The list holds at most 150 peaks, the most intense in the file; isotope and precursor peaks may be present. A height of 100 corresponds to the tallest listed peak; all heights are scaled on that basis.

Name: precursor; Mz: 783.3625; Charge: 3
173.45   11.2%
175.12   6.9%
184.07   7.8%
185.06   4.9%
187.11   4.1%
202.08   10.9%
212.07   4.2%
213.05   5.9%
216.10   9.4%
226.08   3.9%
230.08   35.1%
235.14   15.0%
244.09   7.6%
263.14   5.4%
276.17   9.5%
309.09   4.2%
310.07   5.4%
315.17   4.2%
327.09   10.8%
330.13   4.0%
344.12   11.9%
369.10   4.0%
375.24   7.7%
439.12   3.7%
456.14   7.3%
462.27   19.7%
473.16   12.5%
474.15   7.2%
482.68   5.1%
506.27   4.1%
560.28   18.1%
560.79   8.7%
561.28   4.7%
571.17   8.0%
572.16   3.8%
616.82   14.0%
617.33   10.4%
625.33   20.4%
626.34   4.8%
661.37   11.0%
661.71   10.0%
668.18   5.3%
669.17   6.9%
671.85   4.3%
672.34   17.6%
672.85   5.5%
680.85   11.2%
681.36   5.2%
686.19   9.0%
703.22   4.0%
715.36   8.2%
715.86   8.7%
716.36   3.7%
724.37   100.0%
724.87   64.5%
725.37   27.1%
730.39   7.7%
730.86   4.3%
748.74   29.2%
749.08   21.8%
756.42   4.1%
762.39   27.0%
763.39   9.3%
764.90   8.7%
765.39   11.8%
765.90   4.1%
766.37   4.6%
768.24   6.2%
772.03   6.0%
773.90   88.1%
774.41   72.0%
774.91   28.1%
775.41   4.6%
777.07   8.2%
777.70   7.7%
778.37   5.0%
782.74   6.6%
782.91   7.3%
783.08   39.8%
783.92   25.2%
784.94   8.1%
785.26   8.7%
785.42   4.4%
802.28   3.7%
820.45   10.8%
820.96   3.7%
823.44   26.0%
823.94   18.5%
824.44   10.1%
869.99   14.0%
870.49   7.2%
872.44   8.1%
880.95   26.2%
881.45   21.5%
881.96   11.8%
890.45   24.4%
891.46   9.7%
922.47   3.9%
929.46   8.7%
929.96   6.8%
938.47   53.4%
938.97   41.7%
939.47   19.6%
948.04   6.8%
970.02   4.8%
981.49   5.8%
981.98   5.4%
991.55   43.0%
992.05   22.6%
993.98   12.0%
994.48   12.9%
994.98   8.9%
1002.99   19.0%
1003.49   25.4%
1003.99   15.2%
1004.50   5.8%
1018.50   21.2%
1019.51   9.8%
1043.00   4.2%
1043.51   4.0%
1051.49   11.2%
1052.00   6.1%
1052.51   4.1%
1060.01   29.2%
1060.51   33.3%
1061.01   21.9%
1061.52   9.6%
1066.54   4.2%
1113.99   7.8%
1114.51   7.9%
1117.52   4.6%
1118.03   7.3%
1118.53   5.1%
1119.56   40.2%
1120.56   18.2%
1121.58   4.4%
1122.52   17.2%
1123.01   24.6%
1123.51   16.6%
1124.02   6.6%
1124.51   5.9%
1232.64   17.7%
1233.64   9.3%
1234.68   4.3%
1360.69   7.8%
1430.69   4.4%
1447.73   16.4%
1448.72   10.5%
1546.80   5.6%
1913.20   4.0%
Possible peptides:
1) NDNEDDVVSQLTQQHYSVTR - 0.99
Chemical formula: C96H150N30O39
Calculated monoisotopic mass: 2347.0676 Da
Error: -0.8 ppm
Backbone bonds with an ion: 19 of 19
Protein: Cyclic-di-AMP receptor (WMQ36_12060, A0ABV1D9C4)
Residues: 10-29
Neutral mass: 2347.066 Da
Order taken from the database: none
Ion assignments:
y1 175.12
y2 276.17
y3 375.24
y4 462.27
y5 625.33
y6 762.39
y7 890.45
y8 1018.50
y9 1119.56
y9++ 560.28
y10 1232.64
y10++ 616.82
y11 1360.69
y11++ 680.85
y12 1447.73
y12++ 724.37
y13 1546.80
y13++ 773.90
y14++ 823.44
y15++ 880.95
y16++ 938.47
y17++ 1002.99
y18++ 1060.01
y19++ 1117.52
b2 230.08
b3 344.12
b4 473.16
b6 703.22
b7 802.28
y7-H2O 872.44
y11-H2O++ 671.85
y11-NH3++ 672.34
y12-NH3 1430.69
y12-H2O++ 715.36
y12-NH3++ 715.86
y13-H2O++ 764.90
y13-NH3++ 765.39
y16-H2O++ 929.46
y17-H2O++ 993.98
y18-NH3++ 1051.49
b2-H2O 212.07
b2-NH3 213.05
b3-NH3 327.09
b4-NH3 456.14
b5-NH3 571.17
b6-NH3 686.19
a2 202.08
int. VS 187.11
int. SQ 216.10
int. NE-H2O 226.08
int. NE 244.09
int. VSQ 315.17
int. DDV 330.13
int. DNED 474.15
y9++ 13C 560.79
y10++ 13C 617.33
y5 13C 626.34
y11-NH3++ 13C 672.85
y11++ 13C 681.36
y12-NH3++ 13C 716.36
y12++ 13C 724.87
y12++ 13C2 725.37
y6 13C 763.39
y13-NH3++ 13C 765.90
y13++ 13C 774.41
y13++ 13C2 774.91
y13++ 13C3 775.41
y14++ 13C 823.94
y14++ 13C2 824.44
y15++ 13C 881.45
y15++ 13C2 881.96
y7 13C 891.46
y16-H2O++ 13C 929.96
y16++ 13C 938.97
y16++ 13C2 939.47
y17-H2O++ 13C 994.48
y17-H2O++ 13C2 994.98
y17++ 13C 1003.49
y17++ 13C2 1003.99
y17++ 13C3 1004.50
y8 13C 1019.51
y18-NH3++ 13C 1052.00
y18-NH3++ 13C2 1052.51
y18++ 13C 1060.51
y18++ 13C2 1061.01
y18++ 13C3 1061.52
y19++ 13C 1118.03
y19++ 13C2 1118.53
y9 13C 1120.56
y10 13C 1233.64

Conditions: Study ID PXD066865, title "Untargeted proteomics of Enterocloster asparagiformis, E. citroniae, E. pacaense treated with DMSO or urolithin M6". Sample conditions: material: cell lysate; treatment: vehicle (DMSO); time: 4 h. Proteolysis: trypsin. Instrument | Orbitrap Fusion.